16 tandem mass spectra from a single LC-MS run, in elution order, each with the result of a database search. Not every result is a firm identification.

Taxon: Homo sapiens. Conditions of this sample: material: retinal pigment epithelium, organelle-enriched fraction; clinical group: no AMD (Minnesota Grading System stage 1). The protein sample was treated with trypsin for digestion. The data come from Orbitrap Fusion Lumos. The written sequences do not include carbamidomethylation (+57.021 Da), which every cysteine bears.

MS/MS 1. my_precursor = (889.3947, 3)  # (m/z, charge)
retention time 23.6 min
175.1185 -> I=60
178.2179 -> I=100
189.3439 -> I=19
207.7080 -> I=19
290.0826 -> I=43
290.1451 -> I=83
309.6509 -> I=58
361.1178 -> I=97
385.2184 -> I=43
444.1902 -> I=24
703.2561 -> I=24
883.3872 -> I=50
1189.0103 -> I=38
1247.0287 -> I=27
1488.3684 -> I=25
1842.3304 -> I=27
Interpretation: CEAVTADSRPHSPQYPHDGRDDR - 0.60; else another sequence or form - 0.40
Measured neutral mass: 2665.162 Da
Fragment ions: 175.1185 (y_1) | 290.0826 (b_2) | 290.1451 (y_2) | 309.6509 (y_5^2) | 361.1178 (b_3) | 883.3872 (prec-18^3) | 1189.0103 (b_21^2)

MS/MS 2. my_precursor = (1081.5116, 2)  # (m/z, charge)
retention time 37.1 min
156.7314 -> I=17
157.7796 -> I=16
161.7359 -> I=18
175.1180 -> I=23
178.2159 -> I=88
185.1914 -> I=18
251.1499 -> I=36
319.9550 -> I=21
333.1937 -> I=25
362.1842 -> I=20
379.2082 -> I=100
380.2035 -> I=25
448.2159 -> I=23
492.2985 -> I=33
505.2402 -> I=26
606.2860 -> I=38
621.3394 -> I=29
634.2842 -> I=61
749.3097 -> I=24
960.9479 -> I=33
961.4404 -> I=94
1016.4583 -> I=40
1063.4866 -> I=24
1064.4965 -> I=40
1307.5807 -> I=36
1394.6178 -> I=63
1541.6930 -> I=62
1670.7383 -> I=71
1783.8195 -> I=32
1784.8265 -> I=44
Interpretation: IQHLEFSCSEKEQEIER - 0.90
Mods: only the fixed ones
Chemical formula: C91H144N26O33S
Share of listed intensity explained: 53%
Measured neutral mass: 2161.009 Da
Fragment ions: 175.1180 (y_1) | 251.1499 (int HL) | 362.1842 (b_3-17) | 379.2082 (b_3) | 492.2985 (b_4) | 621.3394 (b_5) | 960.9479 (y_15^2) | 1016.4583 (y_16-17^2) | 1307.5807 (y_10) | 1394.6178 (y_11) | 1541.6930 (y_12) | 1670.7383 (y_13) | 1783.8195 (y_14) | 1784.8265 (y_14 iso1)

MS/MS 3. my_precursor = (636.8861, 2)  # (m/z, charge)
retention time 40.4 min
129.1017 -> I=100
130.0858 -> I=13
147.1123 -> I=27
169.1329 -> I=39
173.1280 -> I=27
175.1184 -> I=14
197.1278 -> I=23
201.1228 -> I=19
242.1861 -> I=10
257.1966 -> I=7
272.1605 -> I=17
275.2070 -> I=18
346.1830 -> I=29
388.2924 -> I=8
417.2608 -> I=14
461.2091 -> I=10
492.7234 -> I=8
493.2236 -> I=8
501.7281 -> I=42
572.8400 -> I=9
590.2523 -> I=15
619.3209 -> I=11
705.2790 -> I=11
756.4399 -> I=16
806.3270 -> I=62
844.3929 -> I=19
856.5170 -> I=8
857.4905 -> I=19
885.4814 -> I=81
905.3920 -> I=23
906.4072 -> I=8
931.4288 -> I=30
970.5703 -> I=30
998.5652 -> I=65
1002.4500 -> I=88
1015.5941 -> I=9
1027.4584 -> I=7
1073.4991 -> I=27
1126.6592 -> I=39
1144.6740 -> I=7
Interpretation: LFRPIEELKK - 0.99
Mods: none
Chemical formula: C60H101N15O15
Share of listed intensity explained: 44%
Measured neutral mass: 1271.758 Da
Fragment ions: 129.1017 (y_1-18) | 130.0858 (y_1-17) | 147.1123 (y_1) | 257.1966 (y_2-18) | 275.2070 (y_2) | 388.2924 (y_3) | 417.2608 (b_3) | 756.4399 (b_6) | 856.5170 (y_7) | 857.4905 (a_7) | 885.4814 (b_7) | 970.5703 (a_8) | 998.5652 (b_8) | 1126.6592 (b_9)
Looks chimeric with: SLAASSSFYGQR (2+, m/z 637.31): 175.1184 (y_1) | 201.1228 (b_2) | 272.1605 (b_3) | 844.3929 (y_7) | 931.4288 (y_8) | 1073.4991 (y_10)

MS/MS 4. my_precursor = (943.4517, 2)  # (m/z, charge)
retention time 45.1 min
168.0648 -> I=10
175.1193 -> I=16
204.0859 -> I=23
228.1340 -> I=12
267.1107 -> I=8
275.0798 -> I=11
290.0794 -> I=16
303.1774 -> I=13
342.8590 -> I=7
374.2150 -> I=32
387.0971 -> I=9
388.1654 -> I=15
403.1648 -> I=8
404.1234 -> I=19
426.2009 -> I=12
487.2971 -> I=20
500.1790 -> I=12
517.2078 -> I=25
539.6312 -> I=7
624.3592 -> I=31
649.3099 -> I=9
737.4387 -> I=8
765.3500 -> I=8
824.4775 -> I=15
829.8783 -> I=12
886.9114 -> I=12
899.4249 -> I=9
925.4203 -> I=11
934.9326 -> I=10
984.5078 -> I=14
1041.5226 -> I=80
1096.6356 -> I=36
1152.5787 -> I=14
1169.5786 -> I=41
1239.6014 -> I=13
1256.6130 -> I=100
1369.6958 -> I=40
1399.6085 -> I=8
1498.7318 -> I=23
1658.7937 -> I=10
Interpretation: INCELSQGCSLHLAQR - 0.99
Mods: only the fixed ones
Chemical formula: C76H128N26O26S2
Share of listed intensity explained: 79%
Measured neutral mass: 1884.889 Da
Fragment ions: 175.1193 (y_1) | 228.1340 (b_2) | 275.0798 (int NC) | 290.0794 (int CE) | 303.1774 (y_2) | 374.2150 (y_3) | 388.1654 (b_3) | 403.1648 (int CEL) | 404.1234 (int NCE) | 487.2971 (y_4) | 500.1790 (b_4-17) | 517.2078 (b_4) | 624.3592 (y_5) | 737.4387 (y_6) | 824.4775 (y_7) | 829.8783 (y_14^2) | 886.9114 (y_15^2) | 934.9326 (prec-17^2) | 984.5078 (y_8) | 1041.5226 (y_9) | 1169.5786 (y_10) | 1239.6014 (y_11-17) | 1256.6130 (y_11) | 1369.6958 (y_12) | 1399.6085 (b_12) | 1498.7318 (y_13) | 1658.7937 (y_14)

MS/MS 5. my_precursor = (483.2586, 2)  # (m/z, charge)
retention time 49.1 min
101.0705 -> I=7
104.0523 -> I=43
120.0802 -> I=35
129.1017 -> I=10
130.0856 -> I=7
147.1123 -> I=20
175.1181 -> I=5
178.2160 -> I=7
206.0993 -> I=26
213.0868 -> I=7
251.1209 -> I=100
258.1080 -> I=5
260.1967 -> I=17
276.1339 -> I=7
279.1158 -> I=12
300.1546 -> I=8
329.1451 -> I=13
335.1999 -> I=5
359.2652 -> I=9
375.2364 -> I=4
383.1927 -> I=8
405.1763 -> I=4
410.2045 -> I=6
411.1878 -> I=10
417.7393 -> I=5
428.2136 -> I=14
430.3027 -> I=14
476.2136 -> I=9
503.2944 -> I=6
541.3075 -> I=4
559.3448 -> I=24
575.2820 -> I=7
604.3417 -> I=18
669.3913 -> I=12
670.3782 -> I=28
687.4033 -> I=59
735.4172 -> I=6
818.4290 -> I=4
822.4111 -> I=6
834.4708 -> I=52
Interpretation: MFQEAVIK - 0.99
Mods: none
Chemical formula: C44H72N10O12S
Share of listed intensity explained: 81%
Measured neutral mass: 964.503 Da
Fragment ions: 101.0705 (Imm-Q) | 104.0523 (Imm-M) | 120.0802 (Imm-F) | 129.1017 (y_1-18) | 130.0856 (y_1-17) | 147.1123 (y_1) | 251.1209 (a_2) | 258.1080 (int QE) | 260.1967 (y_2) | 276.1339 (int FQ) | 279.1158 (b_2) | 300.1546 (int EAV) | 329.1451 (int QEA) | 335.1999 (y_6-18^2) | 359.2652 (y_3) | 405.1763 (int FQE) | 417.7393 (y_7^2) | 428.2136 (int QEAV) | 430.3027 (y_4) | 476.2136 (int FQEA) | 559.3448 (y_5) | 669.3913 (y_6-18) | 670.3782 (y_6-17) | 687.4033 (y_6) | 834.4708 (y_7)

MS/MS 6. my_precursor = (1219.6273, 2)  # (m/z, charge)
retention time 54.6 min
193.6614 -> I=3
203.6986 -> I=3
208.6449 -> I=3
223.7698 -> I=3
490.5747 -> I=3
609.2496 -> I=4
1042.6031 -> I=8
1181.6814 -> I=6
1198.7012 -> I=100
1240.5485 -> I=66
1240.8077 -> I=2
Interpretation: VSEHSGGRDLDSLHRFVLSQAK - 0.60; else another sequence or form - 0.40
Measured neutral mass: 2437.240 Da
Fragment ions: 1181.6814 (y_10-17) | 1198.7012 (y_10) | 1240.5485 (b_12)

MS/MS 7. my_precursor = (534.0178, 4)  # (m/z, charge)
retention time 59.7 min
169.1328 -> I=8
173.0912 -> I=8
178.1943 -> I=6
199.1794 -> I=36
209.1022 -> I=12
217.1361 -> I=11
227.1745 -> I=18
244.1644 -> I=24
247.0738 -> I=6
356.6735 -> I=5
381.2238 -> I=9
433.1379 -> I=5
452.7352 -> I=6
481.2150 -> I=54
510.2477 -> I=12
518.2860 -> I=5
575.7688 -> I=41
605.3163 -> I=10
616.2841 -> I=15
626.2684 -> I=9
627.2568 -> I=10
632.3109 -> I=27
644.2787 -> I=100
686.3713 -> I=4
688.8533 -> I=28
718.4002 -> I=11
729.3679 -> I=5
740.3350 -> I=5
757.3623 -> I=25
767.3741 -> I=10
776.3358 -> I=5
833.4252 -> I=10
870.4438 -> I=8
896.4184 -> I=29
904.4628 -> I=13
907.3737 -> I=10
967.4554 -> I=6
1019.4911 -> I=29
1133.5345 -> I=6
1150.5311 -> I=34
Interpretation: HATGNYIIIMDADLSHHPK - 0.99
Mods: none
Chemical formula: C94H145N27O28S
Share of listed intensity explained: 85%
Measured neutral mass: 2132.042 Da
Fragment ions: 173.0912 (int AT) | 199.1794 (int II-28) | 209.1022 (b_2) | 227.1745 (int II) | 244.1644 (y_2) | 247.0738 (int MD) | 381.2238 (y_3) | 433.1379 (int MDAD) | 452.7352 (y_8^2) | 481.2150 (b_5) | 510.2477 (y_9^2) | 518.2860 (y_4) | 575.7688 (y_10^2) | 605.3163 (y_5) | 616.2841 (a_6) | 626.2684 (b_6-18) | 627.2568 (b_6-17) | 632.3109 (y_11^2) | 644.2787 (b_6) | 688.8533 (y_12^2) | 718.4002 (y_6) | 729.3679 (a_7) | 740.3350 (b_7-17) | 757.3623 (b_7) | 833.4252 (y_7) | 870.4438 (b_8) | 904.4628 (y_8) | 1019.4911 (y_9) | 1150.5311 (y_10)

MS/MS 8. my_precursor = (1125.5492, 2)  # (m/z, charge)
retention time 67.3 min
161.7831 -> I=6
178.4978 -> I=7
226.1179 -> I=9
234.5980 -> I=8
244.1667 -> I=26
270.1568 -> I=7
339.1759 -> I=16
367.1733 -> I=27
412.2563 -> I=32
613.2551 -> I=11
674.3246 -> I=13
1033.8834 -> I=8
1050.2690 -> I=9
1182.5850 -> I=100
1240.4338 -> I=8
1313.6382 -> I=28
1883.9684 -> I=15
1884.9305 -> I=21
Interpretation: GTAHPGEVTATCWAQSALPAPK - 0.60; else another sequence or form - 0.40
Measured neutral mass: 2249.084 Da
Fragment ions: 244.1667 (y_2) | 339.1759 (a_4) | 367.1733 (b_4) | 412.2563 (y_4) | 1883.9684 (y_18)

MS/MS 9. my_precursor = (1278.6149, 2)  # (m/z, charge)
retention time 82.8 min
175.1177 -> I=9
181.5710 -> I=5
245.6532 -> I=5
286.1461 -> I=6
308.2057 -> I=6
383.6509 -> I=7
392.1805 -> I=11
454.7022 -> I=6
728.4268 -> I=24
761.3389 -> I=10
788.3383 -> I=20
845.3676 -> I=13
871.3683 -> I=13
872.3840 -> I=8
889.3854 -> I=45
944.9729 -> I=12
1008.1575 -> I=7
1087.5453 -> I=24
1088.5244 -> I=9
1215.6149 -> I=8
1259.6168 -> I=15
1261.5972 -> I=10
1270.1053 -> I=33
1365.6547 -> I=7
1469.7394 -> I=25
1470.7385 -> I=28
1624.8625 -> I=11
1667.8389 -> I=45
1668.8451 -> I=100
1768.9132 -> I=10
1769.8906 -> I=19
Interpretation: LYDMQHTPTPIGDETEPTIIER - 0.90
Mods: none
Chemical formula: C111H174N28O39S
Share of listed intensity explained: 58%
Measured neutral mass: 2555.215 Da
Fragment ions: 175.1177 (y_1) | 286.1461 (y_2-18) | 392.1805 (b_3) | 728.4268 (y_6) | 788.3383 (b_6) | 871.3683 (b_7-18) | 889.3854 (b_7) | 944.9729 (y_17-17^2) | 1087.5453 (y_9) | 1259.6168 (y_11) | 1270.1053 (prec-17^2) | 1469.7394 (y_13) | 1470.7385 (y_13 iso1) | 1667.8389 (y_15) | 1768.9132 (y_16)

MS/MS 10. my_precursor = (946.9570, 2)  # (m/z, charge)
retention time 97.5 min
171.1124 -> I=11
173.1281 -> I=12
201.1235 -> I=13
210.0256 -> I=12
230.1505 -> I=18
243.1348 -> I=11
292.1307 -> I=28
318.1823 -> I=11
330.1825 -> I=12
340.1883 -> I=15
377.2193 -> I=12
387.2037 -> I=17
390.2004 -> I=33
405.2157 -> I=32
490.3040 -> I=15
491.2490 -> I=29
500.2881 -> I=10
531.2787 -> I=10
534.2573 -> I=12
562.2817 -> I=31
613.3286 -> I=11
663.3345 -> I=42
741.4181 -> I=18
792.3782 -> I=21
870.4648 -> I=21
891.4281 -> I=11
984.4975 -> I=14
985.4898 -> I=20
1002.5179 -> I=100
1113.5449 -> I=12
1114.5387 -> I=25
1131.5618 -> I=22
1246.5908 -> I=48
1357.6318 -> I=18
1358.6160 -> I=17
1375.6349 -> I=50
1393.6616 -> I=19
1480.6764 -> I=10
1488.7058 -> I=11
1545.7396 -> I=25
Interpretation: LSFGLEDEPLETATKEN - 0.99
Mods: none
Chemical formula: C82H129N19O32
Share of listed intensity explained: 84%
Measured neutral mass: 1891.899 Da
Fragment ions: 171.1124 (int GL) | 173.1281 (a_2) | 201.1235 (b_2) | 230.1505 (int TK) | 243.1348 (int LE) | 292.1307 (int SFG) | 318.1823 (int FGL) | 330.1825 (b_3-18) | 340.1883 (int EPL) | 377.2193 (a_4) | 387.2037 (b_4-18) | 390.2004 (y_3) | 405.2157 (b_4) | 491.2490 (y_4) | 500.2881 (b_5-18) | 562.2817 (y_5) | 663.3345 (y_6) | 792.3782 (y_7) | 984.4975 (y_9-18) | 985.4898 (y_9-17) | 1002.5179 (y_9) | 1113.5449 (y_10-18) | 1114.5387 (y_10-17) | 1131.5618 (y_10) | 1246.5908 (y_11) | 1357.6318 (y_12-18) | 1358.6160 (y_12-17) | 1375.6349 (y_12) | 1488.7058 (y_13) | 1545.7396 (y_14)

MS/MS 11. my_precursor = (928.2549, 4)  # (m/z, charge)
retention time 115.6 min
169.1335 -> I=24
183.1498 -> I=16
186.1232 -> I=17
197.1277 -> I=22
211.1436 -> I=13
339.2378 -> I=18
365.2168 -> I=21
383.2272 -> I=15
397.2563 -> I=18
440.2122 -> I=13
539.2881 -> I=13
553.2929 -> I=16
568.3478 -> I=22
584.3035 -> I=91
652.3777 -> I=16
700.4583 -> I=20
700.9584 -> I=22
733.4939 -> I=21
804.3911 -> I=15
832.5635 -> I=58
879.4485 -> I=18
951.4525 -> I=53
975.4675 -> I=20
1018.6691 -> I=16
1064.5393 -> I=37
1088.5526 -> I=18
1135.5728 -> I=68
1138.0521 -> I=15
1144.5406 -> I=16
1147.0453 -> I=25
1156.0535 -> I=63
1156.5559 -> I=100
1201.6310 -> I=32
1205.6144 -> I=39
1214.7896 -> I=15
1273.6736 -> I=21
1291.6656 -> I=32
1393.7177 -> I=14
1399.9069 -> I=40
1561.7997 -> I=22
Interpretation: GKPVSVPLKPLIAVPTTSGTGSETTGVAIFDYEHLK - 0.90
Mods: none
Chemical formula: C169H273N41O52
Share of listed intensity explained: 65%
Measured neutral mass: 3708.990 Da
Fragment ions: 169.1335 (int PV-28) | 183.1498 (int PL-28) | 186.1232 (b_2) | 197.1277 (int PV) | 211.1436 (int PL) | 339.2378 (int PLK) | 365.2168 (b_4-17) | 383.2272 (int PVSV) | 397.2563 (y_3) | 568.3478 (b_6) | 700.4583 (b_14^2) | 700.9584 (b_14^2 iso1) | 804.3911 (y_6) | 951.4525 (y_7) | 1064.5393 (y_8) | 1135.5728 (y_9) | 1147.0453 (y_22-18^2) | 1156.0535 (y_22^2) | 1156.5559 (y_22^2 iso1) | 1205.6144 (y_23^2) | 1273.6736 (y_11-18) | 1291.6656 (y_11) | 1393.7177 (y_27-18^2) | 1399.9069 (b_14)

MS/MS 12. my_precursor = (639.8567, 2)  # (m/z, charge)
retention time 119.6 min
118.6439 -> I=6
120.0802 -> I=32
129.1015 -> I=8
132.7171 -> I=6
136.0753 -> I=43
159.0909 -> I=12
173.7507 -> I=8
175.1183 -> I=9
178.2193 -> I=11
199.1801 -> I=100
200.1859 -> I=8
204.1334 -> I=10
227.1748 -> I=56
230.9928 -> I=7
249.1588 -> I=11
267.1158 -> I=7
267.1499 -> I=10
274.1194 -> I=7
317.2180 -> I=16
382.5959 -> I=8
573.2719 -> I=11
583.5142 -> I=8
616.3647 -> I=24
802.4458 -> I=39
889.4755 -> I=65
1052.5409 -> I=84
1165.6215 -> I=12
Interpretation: ILYSWGELLGK - 0.99
Mods: none
Chemical formula: C62H95N13O16
Share of listed intensity explained: 78%
Measured neutral mass: 1277.699 Da
Fragment ions: 129.1015 (y_1-18) | 136.0753 (Imm-Y) | 159.0909 (Imm-W) | 199.1801 (a_2) | 200.1859 (a_2 iso1) | 204.1334 (y_2) | 227.1748 (b_2) | 274.1194 (int SW) | 317.2180 (y_3) | 616.3647 (y_6) | 802.4458 (y_7) | 889.4755 (y_8) | 1052.5409 (y_9) | 1165.6215 (y_10)

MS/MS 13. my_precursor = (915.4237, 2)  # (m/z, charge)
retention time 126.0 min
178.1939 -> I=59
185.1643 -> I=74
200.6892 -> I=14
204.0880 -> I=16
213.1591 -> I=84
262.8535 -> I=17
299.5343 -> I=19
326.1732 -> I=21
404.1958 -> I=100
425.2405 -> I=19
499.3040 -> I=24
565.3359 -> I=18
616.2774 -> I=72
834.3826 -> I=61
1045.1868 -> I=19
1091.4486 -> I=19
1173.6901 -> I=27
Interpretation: IVVSEFGTM[Oxidation]AYPDPCK - 0.60; else another sequence or form - 0.40
Measured neutral mass: 1828.833 Da
Fragment ions: 185.1643 (a_2) | 213.1591 (b_2) | 404.1958 (y_3) | 616.2774 (y_5)

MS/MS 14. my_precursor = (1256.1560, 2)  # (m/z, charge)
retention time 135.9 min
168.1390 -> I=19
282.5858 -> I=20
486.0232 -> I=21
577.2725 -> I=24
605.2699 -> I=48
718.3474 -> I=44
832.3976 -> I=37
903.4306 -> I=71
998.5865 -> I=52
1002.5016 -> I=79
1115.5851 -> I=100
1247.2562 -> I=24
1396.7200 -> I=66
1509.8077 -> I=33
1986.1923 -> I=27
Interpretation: [Gln->pyro-Glu]-QAAVDHINAVIPEGDPENTLLALK - 0.90
Mods: cyclisation to pyroglutamate on the N-terminus
Chemical formula: C111H179N29O37
Share of listed intensity explained: 83%
Measured neutral mass: 2510.297 Da
Fragment ions: 577.2725 (a_6) | 605.2699 (b_6) | 718.3474 (b_7) | 832.3976 (b_8) | 903.4306 (b_9) | 998.5865 (y_9) | 1002.5016 (b_10) | 1115.5851 (b_11) | 1396.7200 (y_13) | 1509.8077 (y_14)

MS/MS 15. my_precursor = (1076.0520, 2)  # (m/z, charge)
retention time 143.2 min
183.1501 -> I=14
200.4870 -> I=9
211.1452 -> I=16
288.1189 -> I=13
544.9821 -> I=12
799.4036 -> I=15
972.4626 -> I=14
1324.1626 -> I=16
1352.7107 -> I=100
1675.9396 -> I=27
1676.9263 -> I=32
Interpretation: GMGETPILPLGISYIEDFAK - 0.60; else another sequence or form - 0.40
Measured neutral mass: 2150.089 Da
Fragment ions: 183.1501 (int PI-28) | 211.1452 (int PI) | 288.1189 (int GET) | 799.4036 (b_8) | 972.4626 (y_8) | 1352.7107 (y_12) | 1675.9396 (y_15)

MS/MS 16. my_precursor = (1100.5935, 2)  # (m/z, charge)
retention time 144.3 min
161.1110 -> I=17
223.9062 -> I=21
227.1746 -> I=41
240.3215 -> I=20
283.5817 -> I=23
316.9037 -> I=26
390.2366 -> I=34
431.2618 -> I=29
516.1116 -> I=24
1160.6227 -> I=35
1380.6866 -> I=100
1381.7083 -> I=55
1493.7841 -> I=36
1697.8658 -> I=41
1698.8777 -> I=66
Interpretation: LLYIGFLGYCSGLIDNLIR - 0.90
Mods: only the fixed ones
Chemical formula: C103H162N24O27S
Share of listed intensity explained: 67%
Measured neutral mass: 2199.172 Da
Fragment ions: 227.1746 (b_2) | 390.2366 (b_3) | 431.2618 (int IGFL) | 1160.6227 (y_10) | 1380.6866 (y_12) | 1493.7841 (y_13) | 1697.8658 (y_15) | 1698.8777 (y_15 iso1)